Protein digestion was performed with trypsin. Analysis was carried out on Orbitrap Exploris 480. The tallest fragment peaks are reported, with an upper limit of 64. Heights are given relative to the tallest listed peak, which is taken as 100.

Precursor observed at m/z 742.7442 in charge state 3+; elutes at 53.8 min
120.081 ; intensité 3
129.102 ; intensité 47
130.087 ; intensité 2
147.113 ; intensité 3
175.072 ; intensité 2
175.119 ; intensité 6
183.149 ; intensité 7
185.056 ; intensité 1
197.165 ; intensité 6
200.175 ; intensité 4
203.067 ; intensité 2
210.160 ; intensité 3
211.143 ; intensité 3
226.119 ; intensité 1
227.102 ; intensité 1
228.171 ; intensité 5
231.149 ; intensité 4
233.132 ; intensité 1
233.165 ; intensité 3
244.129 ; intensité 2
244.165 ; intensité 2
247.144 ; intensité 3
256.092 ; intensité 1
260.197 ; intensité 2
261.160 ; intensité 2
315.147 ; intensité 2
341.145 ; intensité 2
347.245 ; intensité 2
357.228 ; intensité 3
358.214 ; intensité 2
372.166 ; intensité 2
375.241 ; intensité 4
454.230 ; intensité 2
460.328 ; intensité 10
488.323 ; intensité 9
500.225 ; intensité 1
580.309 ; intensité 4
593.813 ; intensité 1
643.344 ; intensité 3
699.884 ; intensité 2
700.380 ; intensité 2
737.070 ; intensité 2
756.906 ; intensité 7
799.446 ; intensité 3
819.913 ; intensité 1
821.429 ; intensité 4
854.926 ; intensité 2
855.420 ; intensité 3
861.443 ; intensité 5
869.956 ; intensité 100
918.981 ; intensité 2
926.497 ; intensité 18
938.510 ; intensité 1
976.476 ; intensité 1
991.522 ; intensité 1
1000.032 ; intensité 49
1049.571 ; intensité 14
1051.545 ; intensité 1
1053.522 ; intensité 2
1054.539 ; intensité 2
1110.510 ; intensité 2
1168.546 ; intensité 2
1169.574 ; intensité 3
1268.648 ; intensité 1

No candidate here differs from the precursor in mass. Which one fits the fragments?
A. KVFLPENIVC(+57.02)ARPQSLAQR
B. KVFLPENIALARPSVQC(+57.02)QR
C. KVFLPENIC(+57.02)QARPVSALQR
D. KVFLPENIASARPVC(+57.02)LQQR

Candidate A, KVFLPENIVC(+57.02)ARPQSLAQR.

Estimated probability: 0.99
Identified fragments: 175.119 y1, 799.446 y7, 593.813 y10++, 643.344 y11++, 699.884 y12++, 756.906 y13++, 821.429 y14++, 869.956 y15++, 926.497 y16++, 1000.032 y17++, 1049.571 y18++, 228.171 b2, 375.241 b3, 488.323 b4, 938.510 y8-NH3, 1169.574 y10-NH3, 1268.648 y11-NH3, 861.443 y15-NH3++, 991.522 y17-NH3++, 210.160 b2-H2O, 211.143 b2-NH3, 357.228 b3-H2O, 358.214 b3-NH3, 200.175 a2, 347.245 a3, 460.328 a4, 737.070 p-NH3+++, 226.119 internal-PQ, 227.102 internal-PE, 233.165 internal-FL-CO, 247.144 internal-VF, 261.160 internal-FL, 341.145 internal-PEN, 454.230 internal-LPEN, 120.081 imm. F, 700.380 y12++ M+1